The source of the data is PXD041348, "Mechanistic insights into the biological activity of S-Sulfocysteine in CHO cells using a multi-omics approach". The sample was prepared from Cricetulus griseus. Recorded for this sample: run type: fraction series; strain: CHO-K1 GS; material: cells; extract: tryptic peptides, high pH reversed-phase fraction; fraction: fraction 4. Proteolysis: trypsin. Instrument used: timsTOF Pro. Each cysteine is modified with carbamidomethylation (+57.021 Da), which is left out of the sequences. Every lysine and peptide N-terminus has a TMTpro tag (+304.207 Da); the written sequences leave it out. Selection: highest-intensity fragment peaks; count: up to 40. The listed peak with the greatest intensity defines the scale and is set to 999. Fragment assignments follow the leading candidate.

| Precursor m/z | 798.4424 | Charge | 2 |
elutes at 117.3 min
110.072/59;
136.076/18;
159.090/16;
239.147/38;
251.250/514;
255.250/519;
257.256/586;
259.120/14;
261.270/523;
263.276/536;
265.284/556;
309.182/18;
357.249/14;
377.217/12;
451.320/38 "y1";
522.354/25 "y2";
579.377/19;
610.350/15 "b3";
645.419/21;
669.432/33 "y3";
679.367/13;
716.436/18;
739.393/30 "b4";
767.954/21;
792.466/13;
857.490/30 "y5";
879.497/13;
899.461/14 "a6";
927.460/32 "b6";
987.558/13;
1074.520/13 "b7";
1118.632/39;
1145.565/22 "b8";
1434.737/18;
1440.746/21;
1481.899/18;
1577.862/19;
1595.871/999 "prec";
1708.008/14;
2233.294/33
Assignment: TGFEGMFAK - good
PTMs: only the fixed ones; Molecular formula: C61[13C]14H116N12[15N]4O19S; Monoisotopic mass: 1594.8674 Da; Mass error: +1.8 ppm; Matched intensity: 25%; Neutral mass: 1594.870 Da; Order not shown by the fragments: T1-F3, G5-M6